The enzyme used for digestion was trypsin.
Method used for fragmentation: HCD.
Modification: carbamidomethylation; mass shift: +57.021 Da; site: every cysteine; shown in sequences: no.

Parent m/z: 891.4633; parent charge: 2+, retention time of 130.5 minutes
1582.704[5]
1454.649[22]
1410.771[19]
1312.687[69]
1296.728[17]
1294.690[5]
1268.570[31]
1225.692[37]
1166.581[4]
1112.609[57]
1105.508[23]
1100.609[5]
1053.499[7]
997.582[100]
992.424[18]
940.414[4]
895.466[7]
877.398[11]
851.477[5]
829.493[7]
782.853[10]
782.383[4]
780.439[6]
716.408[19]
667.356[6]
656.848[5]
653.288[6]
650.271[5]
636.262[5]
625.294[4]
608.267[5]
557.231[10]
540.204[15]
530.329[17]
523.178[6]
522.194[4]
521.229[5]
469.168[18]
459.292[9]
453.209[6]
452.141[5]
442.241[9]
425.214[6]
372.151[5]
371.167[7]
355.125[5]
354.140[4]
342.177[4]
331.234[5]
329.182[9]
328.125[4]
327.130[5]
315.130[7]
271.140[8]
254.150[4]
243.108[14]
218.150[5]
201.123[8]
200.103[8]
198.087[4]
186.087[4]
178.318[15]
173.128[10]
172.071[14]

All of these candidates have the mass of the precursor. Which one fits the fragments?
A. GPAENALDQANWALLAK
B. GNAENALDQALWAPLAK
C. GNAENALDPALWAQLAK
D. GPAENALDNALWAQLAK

Option C. Ion types: b and y; matched: 2 for A, 11 for B, 15 for C and 6 for D.

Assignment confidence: near certain
Annotation: b2 at 172.071; int(NA) at 186.087; int(AQ) at 200.103; y2-NH3 at 201.123; y2 at 218.150; b3 at 243.108; int(NAE) at 315.130; y3 at 331.234; b4-H2O at 354.140; b4-NH3 at 355.125; b4 at 372.151; y4 at 459.292; b5-NH3 at 469.168; y5 at 530.329; b6-NH3 at 540.204; b6 at 557.231; b7-NH3 at 653.288; int(PALWAQ) at 667.356; y6 at 716.408; y7 at 829.493; y9 at 997.582; y10 at 1112.609; y11 at 1225.692; y12 at 1296.728; y13 at 1410.771
Probable co-eluting peptide: TVQWYLDNLEWCR, charge 2, m/z 891.92; its peaks: b3 at 329.182; y3 at 521.229; y4 at 650.271; y6 at 877.398; y7 at 992.424; y8 at 1105.508; y9 at 1268.570; y10 at 1454.649; y11 at 1582.704